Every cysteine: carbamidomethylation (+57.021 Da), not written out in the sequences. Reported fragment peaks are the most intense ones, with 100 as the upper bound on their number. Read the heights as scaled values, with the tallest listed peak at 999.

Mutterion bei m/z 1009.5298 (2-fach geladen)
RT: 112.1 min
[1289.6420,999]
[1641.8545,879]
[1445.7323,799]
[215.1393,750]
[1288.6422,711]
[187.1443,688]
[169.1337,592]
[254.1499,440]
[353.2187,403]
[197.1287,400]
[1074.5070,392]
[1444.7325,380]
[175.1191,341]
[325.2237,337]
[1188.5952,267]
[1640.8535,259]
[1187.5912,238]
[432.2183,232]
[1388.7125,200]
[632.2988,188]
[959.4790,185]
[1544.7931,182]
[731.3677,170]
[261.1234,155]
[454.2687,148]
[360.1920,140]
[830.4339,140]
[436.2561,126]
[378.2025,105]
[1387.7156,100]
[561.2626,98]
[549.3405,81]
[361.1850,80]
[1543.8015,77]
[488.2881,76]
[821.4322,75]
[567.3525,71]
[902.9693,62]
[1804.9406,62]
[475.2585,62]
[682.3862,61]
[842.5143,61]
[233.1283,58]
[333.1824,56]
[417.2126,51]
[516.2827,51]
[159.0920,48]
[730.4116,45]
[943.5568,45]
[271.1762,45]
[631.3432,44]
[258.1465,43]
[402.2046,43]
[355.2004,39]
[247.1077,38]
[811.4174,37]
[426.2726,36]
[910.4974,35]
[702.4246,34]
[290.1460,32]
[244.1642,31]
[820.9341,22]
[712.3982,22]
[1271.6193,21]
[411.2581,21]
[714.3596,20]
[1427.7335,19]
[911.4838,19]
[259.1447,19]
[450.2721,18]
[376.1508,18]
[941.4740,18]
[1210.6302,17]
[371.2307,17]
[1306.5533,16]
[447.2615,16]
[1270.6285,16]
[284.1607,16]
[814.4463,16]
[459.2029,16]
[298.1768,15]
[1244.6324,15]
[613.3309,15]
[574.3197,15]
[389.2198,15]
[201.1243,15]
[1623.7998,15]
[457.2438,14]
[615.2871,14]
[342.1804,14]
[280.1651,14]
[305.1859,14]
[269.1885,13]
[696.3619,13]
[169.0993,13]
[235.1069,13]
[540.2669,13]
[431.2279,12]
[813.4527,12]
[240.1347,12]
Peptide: TLYPVGVTIDEVVAEAADR
Assignment confidence: very high
Monoisotopic mass: 2017.0368 Da
Mass error: +4.1 ppm
Share of listed intensity explained: 66%
Bonds covered: 17 of 18
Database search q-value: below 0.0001
Measured neutral mass: 2017.045 Da
Residues the ladder does not order: T1-L2
Annotation:
* 175.1191 = y(1)
* 187.1443 = a(2)
* 197.1287 = b(2)-H2O
* 201.1243 = int(VT)
* 215.1393 = b(2)
* 233.1283 = int(YP-CO)
* 240.1347 = int(GVT-H2O)
* 254.1499 = int(PVG)
* 258.1465 = int(GVT)
* 261.1234 = int(YP)
* 290.1460 = y(2)
* 353.2187 = int(PVGV)
* 360.1920 = b(3)-H2O
* 361.1850 = y(3)
* 371.2307 = int(GVTI)
* 378.2025 = b(3)
* 417.2126 = int(YPVG)
* 432.2183 = y(4)
* 447.2615 = a(4)
* 454.2687 = int(PVGVT)
* 457.2438 = b(4)-H2O
* 475.2585 = b(4)
* 561.2626 = y(5)
* 567.3525 = int(PVGVTI)
* 574.3197 = b(5)
* 613.3309 = b(6)-H2O
* 631.3432 = b(6)
* 632.2988 = y(6)
* 712.3982 = b(7)-H2O
* 714.3596 = y(14)-NH3++
* 730.4116 = b(7)
* 731.3677 = y(7)
* 813.4527 = b(8)-H2O
* 820.9341 = y(16)++
* 830.4339 = y(8)
* 941.4740 = y(9)-H2O
* 959.4790 = y(9)
* 1074.5070 = y(10)
* 1187.5912 = y(11)
* 1188.5952 = b(11)
* 1270.6285 = y(12)-H2O
* 1271.6193 = y(12)-NH3
* 1288.6422 = y(12)
* 1289.6420 = y(12) isotope
* 1387.7156 = y(13)
* 1444.7325 = y(14)
* 1543.8015 = y(15)
* 1623.7998 = y(16)-NH3
* 1640.8535 = y(16)

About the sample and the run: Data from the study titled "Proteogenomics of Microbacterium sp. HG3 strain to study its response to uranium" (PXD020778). Material from Microbacterium sp. was analysed. Sample conditions: strain: HG3. Protease for the digest: trypsin. The experiment used Q Exactive HF as its mass spectrometer.